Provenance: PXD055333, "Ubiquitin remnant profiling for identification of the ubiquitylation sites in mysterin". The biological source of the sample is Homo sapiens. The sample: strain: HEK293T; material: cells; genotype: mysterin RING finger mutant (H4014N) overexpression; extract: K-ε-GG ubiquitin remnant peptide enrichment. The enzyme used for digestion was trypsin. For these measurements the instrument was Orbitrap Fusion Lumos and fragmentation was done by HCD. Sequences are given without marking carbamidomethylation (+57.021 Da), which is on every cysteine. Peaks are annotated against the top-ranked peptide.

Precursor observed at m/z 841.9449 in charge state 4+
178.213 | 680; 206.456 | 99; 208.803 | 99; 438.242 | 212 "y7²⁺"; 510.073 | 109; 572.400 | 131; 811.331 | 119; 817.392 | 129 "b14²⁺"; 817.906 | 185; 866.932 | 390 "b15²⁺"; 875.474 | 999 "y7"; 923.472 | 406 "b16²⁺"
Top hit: DIAK[GG]HLPDGCPAMLVLPLYASLPYAQQLR, possible, 60%